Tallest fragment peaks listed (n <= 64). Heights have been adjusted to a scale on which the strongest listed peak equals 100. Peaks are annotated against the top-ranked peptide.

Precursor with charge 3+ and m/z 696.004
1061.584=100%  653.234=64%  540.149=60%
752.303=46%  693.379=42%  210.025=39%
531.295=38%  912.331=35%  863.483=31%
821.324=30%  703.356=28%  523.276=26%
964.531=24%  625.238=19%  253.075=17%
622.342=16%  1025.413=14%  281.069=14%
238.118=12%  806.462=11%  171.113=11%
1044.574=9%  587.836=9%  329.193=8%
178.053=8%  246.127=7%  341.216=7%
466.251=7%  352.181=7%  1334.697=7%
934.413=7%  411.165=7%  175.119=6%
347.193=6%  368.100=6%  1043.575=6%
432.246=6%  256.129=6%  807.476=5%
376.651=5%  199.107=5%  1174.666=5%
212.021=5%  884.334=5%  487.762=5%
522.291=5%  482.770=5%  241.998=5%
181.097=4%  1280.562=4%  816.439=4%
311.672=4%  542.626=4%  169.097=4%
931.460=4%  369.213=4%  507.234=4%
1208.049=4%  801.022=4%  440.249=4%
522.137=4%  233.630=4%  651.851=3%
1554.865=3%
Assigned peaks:
171.113  int(GI)
175.119  y1+
181.097  int(PT-H2O)
199.107  int(PT)
233.630  y4++
238.118  int(PTG-H2O)
253.075  a2+
256.129  int(PTG)
281.069  b2+
311.672  y6++
329.193  y3+
341.216  int(GIAV)
347.193  y7++
368.100  b3+
369.213  int(LPTG)
376.651  b7++
432.246  y9++
440.249  int(PTGIA)
466.251  y4+
482.770  y10++
522.137  b5-H2O+
522.291  y11-H2O++
523.276  y5+
531.295  y11++
540.149  b5+
587.836  y12++
622.342  y6+
625.238  a6+
653.234  b6+
693.379  y7+
752.303  b7+
806.462  y8+
863.483  y9+
884.334  a8+
912.331  b8+
964.531  y10+
1025.413  b9+
1043.575  y11-H2O+
1061.584  y11+
1174.666  y12+
1334.697  y13+
Sequence: C[Pyro-carbamidomethyl]HSGDIVC[Carbamidomethyl]LPTGIAVGHGPR
Probability: 0.75
Lower-ranked matches: -
Neutral mass: 2084.990 Da

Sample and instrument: Organisms in this study: Leishmania tarentolae and Trypanosoma cruzi cruzi. Enzymatic digestion was performed using trypsin. The mass spectrometer used for acquisition was Q Exactive.